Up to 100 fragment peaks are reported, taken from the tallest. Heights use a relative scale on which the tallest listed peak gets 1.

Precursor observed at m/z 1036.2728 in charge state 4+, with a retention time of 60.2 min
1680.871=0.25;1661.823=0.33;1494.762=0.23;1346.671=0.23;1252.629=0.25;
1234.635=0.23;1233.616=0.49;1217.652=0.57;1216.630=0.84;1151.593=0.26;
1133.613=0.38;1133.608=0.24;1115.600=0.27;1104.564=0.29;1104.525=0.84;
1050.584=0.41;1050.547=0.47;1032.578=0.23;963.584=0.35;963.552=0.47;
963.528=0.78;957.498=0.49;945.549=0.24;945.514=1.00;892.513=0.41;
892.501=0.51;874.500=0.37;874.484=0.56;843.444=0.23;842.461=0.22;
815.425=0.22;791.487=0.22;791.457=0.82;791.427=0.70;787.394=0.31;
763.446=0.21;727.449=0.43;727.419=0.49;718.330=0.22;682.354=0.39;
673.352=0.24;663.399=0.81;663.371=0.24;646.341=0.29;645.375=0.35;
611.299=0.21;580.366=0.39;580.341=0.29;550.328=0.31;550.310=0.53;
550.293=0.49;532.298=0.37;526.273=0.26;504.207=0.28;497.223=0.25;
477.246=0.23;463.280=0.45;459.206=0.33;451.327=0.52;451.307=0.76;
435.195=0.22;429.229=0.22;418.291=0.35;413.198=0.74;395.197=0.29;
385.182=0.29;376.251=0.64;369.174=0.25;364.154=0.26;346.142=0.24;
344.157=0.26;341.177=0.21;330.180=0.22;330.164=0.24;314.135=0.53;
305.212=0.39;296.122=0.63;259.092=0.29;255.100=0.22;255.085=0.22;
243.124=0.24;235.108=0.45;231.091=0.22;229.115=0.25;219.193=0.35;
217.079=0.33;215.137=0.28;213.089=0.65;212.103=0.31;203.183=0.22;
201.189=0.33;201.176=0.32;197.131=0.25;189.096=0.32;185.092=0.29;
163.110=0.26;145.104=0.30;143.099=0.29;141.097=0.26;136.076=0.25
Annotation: 314.135: internal PDT, 346.142: internal FSE-18, 364.154: internal FSE, 376.251: b1, 451.327: y1, 463.280: b2, 532.298: b3-18, 550.310: b3, 580.366: y2, 645.375: b4-18, 663.399: b4, 727.419: y3, 791.457: b5, 815.425: y11^2, 842.461: y4, 874.500: b6-18, 892.501: b6, 945.514: b7-18, 957.498: y5, 963.552: b7, 1032.578: b8-18, 1050.584: b8, 1104.564: y6, 1133.613: b9-18, 1217.652: y7, 1234.635: b10-18, 1680.871: b14
Best candidate: (+304.21)-ASSIQTASTTELDAVSAFSEIVPDTVIFDDFEK(+304.21) - confident
Monoisotopic mass: 4141.1092 Da | Matched intensity: 33% | Bonds covered: 17 of 32 | Observed mass: 4141.062 Da

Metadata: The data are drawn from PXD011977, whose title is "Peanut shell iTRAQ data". The sample was sourced from Arachis hypogaea. The sample: run type: fraction series; material: shell; extract: high-pH reversed-phase peptide fraction; itraq channels: mixed treatment conditions. Protein cleavage by trypsin. MS instrument: TripleTOF 5600.